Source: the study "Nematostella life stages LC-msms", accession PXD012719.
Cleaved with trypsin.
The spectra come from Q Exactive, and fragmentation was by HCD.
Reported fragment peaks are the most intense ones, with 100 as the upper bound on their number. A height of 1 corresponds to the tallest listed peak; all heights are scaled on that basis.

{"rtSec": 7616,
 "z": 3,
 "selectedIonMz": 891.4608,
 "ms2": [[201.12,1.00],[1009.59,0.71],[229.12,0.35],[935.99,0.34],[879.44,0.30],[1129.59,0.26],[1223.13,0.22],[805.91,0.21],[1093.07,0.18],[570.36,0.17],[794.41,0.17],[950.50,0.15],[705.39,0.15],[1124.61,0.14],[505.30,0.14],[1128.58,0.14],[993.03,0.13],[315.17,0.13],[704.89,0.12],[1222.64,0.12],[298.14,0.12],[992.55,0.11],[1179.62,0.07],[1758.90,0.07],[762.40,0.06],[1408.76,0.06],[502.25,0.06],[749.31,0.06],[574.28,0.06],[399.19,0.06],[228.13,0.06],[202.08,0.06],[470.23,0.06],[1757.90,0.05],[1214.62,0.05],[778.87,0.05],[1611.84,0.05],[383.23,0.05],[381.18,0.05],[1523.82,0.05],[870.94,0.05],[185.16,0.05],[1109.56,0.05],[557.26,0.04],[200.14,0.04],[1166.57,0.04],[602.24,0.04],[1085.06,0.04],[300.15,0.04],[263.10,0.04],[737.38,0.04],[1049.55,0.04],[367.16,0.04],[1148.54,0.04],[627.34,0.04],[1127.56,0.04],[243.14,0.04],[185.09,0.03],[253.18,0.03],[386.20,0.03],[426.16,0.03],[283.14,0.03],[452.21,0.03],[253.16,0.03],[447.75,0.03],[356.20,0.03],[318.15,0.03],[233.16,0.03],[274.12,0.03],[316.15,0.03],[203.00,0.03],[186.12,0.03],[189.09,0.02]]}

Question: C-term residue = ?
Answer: Lysine, written K.

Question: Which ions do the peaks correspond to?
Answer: 570.36 y6 | 1009.59 y9 +PWR | 505.30 y9++ | 1124.61 y10 +D | 1408.76 y13 +GNL | 704.89 y13++ | 1523.82 y14 +N(deam) | 762.40 y14++ | 805.91 y15++ +S | 1757.90 y16 +F | 879.44 y16++ | 935.99 y17++ +I | 992.55 y18++ +I | 1049.55 y19++ +N | 1093.07 y20++ +S | 1128.58 y21++ +A | 1222.64 y23++ +ST | 229.12 b2 +DI | 316.15 b3 +S | 870.94 y16-NH3++ | 298.14 b3-H2O | 399.19 b4-H2O | 470.23 b5-H2O | 557.26 b6-H2O | 1148.54 b22-H2O++ | 201.12 a2 | 189.09 int(ST) | 200.14 int(NI-CO) | 202.08 int(SN) | 228.13 int(NI) | 315.17 int(SNI) | 386.20 int(ASNI) | 705.39 y13++ isotope | 1223.13 y23++ isotope | 1758.90 y16 isotope

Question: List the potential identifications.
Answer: DISTASNIIFSN(deam)GNLDPWRPGGVLK
Confidence in the match: 99%

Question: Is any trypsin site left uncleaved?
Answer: Missed cleavages: none.

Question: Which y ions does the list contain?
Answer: y6, y9, y10, y13, y14, y15, y16, y17, y18, y19, y20, y21 and y23.